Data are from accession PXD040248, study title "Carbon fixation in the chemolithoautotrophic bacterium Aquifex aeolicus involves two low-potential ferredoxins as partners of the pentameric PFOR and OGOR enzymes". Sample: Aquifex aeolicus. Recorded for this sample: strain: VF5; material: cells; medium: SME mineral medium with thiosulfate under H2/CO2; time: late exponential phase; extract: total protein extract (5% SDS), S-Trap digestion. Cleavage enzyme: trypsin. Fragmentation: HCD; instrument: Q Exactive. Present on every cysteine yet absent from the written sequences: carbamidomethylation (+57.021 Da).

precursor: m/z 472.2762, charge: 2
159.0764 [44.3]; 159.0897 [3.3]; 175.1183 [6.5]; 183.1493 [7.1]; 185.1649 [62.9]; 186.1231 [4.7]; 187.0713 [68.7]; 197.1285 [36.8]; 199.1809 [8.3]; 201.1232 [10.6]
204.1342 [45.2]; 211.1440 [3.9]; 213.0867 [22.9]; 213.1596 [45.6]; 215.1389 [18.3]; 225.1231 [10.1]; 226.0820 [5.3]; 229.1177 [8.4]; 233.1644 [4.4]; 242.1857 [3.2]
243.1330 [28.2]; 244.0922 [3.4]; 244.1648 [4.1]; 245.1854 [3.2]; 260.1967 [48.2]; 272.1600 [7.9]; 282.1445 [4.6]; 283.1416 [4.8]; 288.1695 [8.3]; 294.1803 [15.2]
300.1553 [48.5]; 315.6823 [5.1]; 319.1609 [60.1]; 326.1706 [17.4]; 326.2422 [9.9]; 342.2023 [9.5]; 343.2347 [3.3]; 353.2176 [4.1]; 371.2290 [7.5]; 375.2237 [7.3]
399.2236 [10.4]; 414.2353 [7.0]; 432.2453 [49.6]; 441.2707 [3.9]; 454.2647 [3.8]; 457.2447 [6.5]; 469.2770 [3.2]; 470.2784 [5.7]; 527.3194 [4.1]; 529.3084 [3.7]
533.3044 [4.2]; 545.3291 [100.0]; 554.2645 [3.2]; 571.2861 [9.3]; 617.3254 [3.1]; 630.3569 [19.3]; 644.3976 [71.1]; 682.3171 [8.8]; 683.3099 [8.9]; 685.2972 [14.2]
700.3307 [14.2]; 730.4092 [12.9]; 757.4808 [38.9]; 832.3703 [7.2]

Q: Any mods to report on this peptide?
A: The answer is no.

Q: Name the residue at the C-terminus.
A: Residue: lysine (K).

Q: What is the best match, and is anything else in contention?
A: GELVIIDGK
Confidence: high, 99%

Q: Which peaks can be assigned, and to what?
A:
m/z 159.0764: a2
m/z 185.1649: int(LV-CO)
m/z 186.1231: y2-H2O
m/z 187.0713: b2
m/z 201.1232: int(ID-CO)
m/z 204.1342: y2
m/z 213.1596: int(LV)
m/z 215.1389: int(EL-CO)
m/z 225.1231: int(EL-H2O)
m/z 229.1177: int(ID)
m/z 243.1330: int(EL)
m/z 272.1600: a3
m/z 282.1445: b3-H2O
m/z 300.1553: b3
m/z 319.1609: y3
m/z 326.2422: int(LVI)
m/z 342.2023: int(ELV)
m/z 371.2290: a4
m/z 399.2236: b4
m/z 414.2353: y4-H2O
m/z 432.2453: y4
m/z 441.2707: int(VIID)
m/z 527.3194: y5-H2O
m/z 545.3291: y5
m/z 644.3976: y6
m/z 757.4808: y7

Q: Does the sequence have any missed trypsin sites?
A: There are none.

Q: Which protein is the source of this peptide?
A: Flagellar motor switch protein FliN (fliN, O67495), residues 91 to 99.